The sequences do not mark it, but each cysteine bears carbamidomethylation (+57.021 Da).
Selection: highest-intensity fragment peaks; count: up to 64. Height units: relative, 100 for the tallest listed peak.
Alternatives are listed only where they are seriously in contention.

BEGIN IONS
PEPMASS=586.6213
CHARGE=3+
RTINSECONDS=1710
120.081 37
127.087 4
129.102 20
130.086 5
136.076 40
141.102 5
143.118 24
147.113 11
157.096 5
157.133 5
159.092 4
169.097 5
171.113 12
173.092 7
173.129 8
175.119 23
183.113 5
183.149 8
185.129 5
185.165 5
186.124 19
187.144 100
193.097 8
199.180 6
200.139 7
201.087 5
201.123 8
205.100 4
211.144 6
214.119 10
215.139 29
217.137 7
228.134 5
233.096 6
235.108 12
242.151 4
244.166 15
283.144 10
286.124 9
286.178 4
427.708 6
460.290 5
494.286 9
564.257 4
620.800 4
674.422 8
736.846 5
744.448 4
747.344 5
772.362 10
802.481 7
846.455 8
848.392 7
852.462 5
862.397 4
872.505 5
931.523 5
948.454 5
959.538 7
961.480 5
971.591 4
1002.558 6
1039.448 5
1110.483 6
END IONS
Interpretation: TLATMIASDTSGDYRR [90%]
Modified residues: none
Chemical formula: C72H120N22O27S
Monoisotopic mass: 1756.8414 Da
Explained intensity: 38%
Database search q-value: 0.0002
From protein: Annexin (ANXA7, A0A8V0ZHE1)
Location: 459-474
Protein's organism: Gallus gallus
Observed mass: 1756.842 Da
Residues whose order the peaks leave open: T1-L2, T4-M5, A7-D9, T10-D13, Y14-R15
Ion assignments: y(1) 175.119 | y(3) 494.286 | y(7)++ 427.708 | y(10)++ 564.257 | y(11)++ 620.800 | y(13)++ 736.846 | y(14)++ 772.362 | b(2) 215.139 | b(3) 286.178 | y(9)-NH3 1039.448 | y(10)-NH3 1110.483 | a(2) 187.144 | imm(Y) 136.076

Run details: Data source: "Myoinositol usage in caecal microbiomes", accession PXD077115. Species of origin: Gallus gallus. Conditions of this sample: material: enrichment culture cell pellet from caecal digesta; treatment: 13C-labelled myo-inositol, 1 mM; dose: 1 mM; time: 8 hour incubation; medium: anaerobic minimal medium, 39 °C. The peptides come from proteins digested with trypsin. Spectra were recorded on Q Exactive HF using HCD fragmentation.